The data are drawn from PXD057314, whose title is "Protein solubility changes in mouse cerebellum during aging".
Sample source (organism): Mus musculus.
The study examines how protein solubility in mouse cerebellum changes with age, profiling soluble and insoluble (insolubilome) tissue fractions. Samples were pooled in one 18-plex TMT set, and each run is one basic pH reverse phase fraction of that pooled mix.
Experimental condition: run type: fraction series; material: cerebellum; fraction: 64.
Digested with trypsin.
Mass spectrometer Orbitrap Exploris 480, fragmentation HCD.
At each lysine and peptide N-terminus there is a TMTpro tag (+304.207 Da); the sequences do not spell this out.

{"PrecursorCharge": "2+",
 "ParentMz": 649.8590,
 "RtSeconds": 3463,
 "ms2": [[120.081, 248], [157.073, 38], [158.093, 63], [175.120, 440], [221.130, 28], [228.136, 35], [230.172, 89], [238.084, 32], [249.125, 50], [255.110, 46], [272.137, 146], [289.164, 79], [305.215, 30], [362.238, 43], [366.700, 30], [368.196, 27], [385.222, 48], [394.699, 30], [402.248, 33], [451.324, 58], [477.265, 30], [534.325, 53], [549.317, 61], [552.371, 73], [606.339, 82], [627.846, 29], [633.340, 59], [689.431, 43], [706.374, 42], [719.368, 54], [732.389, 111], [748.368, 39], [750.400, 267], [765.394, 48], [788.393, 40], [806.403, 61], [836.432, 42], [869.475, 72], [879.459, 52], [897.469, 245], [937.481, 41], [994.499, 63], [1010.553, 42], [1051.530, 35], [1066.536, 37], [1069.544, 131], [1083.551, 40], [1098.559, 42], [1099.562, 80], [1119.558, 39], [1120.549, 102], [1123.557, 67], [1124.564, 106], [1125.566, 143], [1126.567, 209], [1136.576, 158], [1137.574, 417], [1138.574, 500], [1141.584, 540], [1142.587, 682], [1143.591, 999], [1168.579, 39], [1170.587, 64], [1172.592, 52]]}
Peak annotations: y1+ +R (175.120), y2+ +N (289.164), y3+ +L (402.248), y4+ +F (549.317), y6+ +DT (765.394), y7+ +A (836.432), y8+ +T (937.481), b1+ +G (362.238), b3+ +TA (534.325), b5+ +DT (750.400), b6+ +F (897.469), b7+ +L (1010.553), y1-NH3+ (158.093), y2-NH3+ (272.137), y3-NH3+ (385.222), y5-NH3+ (633.340), y6-NH3+ (748.368), b5-H2O+ (732.389), b6-H2O+ (879.459), a6+ (869.475), imm(F) (120.081), intact tag (305.215)
Putative IDs:
  GTADTFLNR: firm, 99%
Mods: only the fixed ones
Formula: C50[13C]7H92N14[15N]2O18
Calculated monoisotopic mass: 1297.6951 Da
Precursor error: +6.4 ppm
Explained intensity: 29%
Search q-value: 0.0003
From protein: Phosphatidylserine lipase ABHD16A (Abhd16a, Q9Z1Q2)
Precursor neutral mass: 1297.703 Da